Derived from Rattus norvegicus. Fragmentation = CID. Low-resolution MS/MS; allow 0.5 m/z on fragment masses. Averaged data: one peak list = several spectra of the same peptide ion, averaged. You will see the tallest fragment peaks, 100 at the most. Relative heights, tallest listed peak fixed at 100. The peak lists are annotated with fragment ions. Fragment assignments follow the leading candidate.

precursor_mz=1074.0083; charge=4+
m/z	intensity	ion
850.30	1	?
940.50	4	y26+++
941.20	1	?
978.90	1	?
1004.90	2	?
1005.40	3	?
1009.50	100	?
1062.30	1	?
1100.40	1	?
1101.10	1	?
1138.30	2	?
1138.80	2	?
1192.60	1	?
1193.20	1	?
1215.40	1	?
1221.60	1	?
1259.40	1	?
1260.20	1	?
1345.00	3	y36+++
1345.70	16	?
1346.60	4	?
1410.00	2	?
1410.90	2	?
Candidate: FLPC[+57.0215]NSYIDSYDPSTGEVYC[+57.0215]KVPNSGKEEIEVAVQAAR [90%]
PTMs: carbamidomethylation on C4 and carbamidomethylation on C20 | Calculated monoisotopic mass: 4292.0042 Da | Share of listed intensity explained: 4% | Bonds covered: 2 of 37 | Residues whose order the peaks leave open: F1-L2, P3-D12, P13-R38